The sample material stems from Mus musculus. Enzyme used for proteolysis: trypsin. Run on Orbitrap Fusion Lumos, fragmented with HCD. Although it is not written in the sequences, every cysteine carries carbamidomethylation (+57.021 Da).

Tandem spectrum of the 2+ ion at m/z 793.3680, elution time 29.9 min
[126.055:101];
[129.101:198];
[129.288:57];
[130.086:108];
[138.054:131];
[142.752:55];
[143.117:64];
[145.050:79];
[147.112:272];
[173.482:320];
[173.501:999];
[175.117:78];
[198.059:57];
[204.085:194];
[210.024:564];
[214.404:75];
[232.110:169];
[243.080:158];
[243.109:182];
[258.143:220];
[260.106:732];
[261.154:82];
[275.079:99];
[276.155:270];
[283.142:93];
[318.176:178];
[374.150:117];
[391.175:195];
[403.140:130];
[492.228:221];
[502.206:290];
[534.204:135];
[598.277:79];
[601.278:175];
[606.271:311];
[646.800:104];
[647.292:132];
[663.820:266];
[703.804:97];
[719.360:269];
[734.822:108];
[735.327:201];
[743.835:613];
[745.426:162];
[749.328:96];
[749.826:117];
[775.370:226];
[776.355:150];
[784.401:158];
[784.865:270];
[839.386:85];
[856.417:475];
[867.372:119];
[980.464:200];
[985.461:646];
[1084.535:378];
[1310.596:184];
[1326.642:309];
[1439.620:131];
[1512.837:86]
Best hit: VCNQVEHLNSEEK (confident, 99%)
Share of listed intensity explained: 63%; Bond coverage: 11 of 12; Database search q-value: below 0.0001; Protein match: Interferon-induced protein with tetratricopeptide repeats 3 (Ifit3, Q64345); Residues: 38-50; Species: Mus musculus
Peaks accounted for: 129.101 = y1-18, 130.086 = y1-17, 147.112 = y1, 232.110 = a2, 243.109 = NQ internal, 258.143 = y2-18, 260.106 = b2, 275.079 = CN internal, 276.155 = y2, 374.150 = b3, 403.140 = CNQ internal, 492.228 = y4, 502.206 = b4, 598.277 = y10-17^2, 601.278 = b5, 606.271 = y5, 646.800 = b11-18^2, 647.292 = b11-17^2, 663.820 = y11^2, 719.360 = y6, 734.822 = y12-18^2, 735.327 = y12-17^2, 743.835 = y12^2, 784.865 = precursor-17^2, 839.386 = y7-17, 856.417 = y7, 867.372 = b7, 980.464 = b8, 985.461 = y8, 1084.535 = y9, 1310.596 = b11, 1326.642 = y11, 1439.620 = b12